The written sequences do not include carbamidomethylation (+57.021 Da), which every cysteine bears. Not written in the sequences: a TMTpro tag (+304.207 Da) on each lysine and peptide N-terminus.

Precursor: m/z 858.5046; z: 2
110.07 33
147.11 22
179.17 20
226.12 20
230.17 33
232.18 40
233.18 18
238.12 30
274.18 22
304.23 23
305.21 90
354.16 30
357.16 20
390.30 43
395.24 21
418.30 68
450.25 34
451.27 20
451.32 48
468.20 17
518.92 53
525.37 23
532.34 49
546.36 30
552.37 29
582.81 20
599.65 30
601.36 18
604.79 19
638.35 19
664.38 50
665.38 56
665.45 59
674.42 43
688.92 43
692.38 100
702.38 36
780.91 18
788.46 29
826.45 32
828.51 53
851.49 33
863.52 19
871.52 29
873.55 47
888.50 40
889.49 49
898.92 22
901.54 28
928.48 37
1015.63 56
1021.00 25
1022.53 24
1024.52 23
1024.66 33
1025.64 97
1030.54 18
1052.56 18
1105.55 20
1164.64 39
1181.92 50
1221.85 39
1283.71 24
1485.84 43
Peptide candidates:
#1 INCPVYITK (0.99)
Mods: only the fixed ones
Formula: C66[13C]14H132N14[15N]4O20S
From protein: Dihydropyrimidinase-related protein 1 (CRMP1, Q14194)
Protein's organism: Homo sapiens
Peaks accounted for: 305.21 intact tag, 357.16 int CPV, 390.30 a1, 418.30 b1, 451.32 y1, 532.34 b2, 552.37 y2, 664.38 a3, 665.45 y3, 692.38 b3, 828.51 y4, 888.50 b5, 1164.64 b7

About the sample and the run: Sample origin: Homo sapiens. Recorded for this sample: run type: fraction series; material: spinal cord tissue; extract: high-pH reversed-phase peptide fraction; fraction: 23. The protease used was trypsin. The peptide ions were fragmented by HCD; the mass spectrometer was Orbitrap Astral.